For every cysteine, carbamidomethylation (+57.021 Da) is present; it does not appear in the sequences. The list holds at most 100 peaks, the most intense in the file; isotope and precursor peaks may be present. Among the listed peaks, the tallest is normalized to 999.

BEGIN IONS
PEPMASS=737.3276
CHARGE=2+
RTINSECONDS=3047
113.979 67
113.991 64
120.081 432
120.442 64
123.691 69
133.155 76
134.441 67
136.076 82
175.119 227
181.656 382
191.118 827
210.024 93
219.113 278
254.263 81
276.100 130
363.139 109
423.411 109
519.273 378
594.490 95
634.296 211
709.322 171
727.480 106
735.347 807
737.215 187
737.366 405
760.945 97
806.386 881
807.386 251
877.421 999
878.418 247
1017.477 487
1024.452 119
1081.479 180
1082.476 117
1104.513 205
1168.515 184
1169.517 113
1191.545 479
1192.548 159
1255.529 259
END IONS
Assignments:
ion	m/z
y1	175.119
y4	519.273
y5	634.296
y6	735.347
y7	806.386
y8	877.421
y9	1024.452
y10	1081.479
y11	1168.515
b2	219.113
y10-CH4SO	1017.477
y11-CH4SO	1104.513
y12-CH4SO	1191.545
a2	191.118
GM[Oxidation]A internal	276.100
imm(F)	120.081
y7 13C	807.386
y8 13C	878.418
y10 13C	1082.476
y11 13C	1169.517
y12-CH4SO 13C	1192.548
Sequence: AFSSGM[Oxidation]AATDCALR
Chance of being right: 0.99
Modified residues: oxidation on M6; Calculated monoisotopic mass: 1472.6388 Da; Intensity explained: 75%; Backbone bonds with an ion: 10 of 13; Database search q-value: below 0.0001; Source protein: Cystathionine gamma-synthase (metB, P9WGB7); Location: 82-95; Species: Mycobacterium tuberculosis; Neutral mass: 1472.641 Da

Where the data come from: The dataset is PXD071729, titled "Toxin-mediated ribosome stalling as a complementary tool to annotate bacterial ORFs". Source organism: Mycobacterium tuberculosis H37Rv. The protein sample was treated with trypsin for digestion. MS instrument: Orbitrap Eclipse.